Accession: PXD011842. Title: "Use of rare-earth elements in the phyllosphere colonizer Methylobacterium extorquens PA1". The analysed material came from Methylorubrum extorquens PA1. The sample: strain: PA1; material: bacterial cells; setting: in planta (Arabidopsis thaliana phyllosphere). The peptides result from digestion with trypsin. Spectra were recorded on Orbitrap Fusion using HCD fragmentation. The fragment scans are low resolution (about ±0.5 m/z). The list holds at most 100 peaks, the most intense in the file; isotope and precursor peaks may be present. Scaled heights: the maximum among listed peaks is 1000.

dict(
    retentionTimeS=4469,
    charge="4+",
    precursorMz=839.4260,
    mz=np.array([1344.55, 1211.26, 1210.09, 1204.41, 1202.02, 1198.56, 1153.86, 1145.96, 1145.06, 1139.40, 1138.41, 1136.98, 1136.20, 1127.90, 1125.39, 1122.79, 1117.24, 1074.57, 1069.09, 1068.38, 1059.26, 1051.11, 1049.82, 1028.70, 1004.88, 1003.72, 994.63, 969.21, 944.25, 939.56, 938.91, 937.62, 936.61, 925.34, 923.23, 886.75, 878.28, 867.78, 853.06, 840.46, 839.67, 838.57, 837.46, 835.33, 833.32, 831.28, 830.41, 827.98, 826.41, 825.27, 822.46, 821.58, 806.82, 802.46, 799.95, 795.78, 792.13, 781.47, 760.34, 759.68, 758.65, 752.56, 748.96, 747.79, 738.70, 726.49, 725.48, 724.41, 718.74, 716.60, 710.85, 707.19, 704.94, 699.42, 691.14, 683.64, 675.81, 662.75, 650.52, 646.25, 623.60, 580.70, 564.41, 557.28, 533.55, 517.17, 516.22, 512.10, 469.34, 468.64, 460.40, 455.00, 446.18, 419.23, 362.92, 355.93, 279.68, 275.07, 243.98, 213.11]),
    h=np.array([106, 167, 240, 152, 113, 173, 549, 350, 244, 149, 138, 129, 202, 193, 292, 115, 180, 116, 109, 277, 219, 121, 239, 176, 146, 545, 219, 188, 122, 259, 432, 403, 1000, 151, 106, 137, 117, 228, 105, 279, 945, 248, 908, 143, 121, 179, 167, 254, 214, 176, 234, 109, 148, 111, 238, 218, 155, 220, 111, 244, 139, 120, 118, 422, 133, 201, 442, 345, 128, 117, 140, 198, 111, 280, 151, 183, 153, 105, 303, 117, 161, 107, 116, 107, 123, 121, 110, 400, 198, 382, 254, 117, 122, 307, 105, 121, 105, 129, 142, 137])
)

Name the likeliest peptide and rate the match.
RQNLPDLVLGNEEGNDFVVENKDIELEAGK
Posterior probability: 0.99
Close rivals: -

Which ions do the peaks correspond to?
- b8, 936.61
- y21^2+, 1153.86
- y18^2+, 1003.72
- y17^2+, 938.91
- b8 iso1, 937.62
- b4, 512.10
- b8^2+, 468.64
- b6, 724.41
- b7^2+, 419.23
- y20^2+, 1125.39
- y19^2+, 1068.38
- y22^2+, 1210.09
- y3, 275.07
- y5, 517.17
- y6, 646.25
- y12, 1344.55
- b6^2+, 362.92

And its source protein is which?
Copper-binding protein (KEC54_10450, A0AAX3WNX9), residues 30 to 59; the same sequence is also encoded elsewhere (other genes: 2).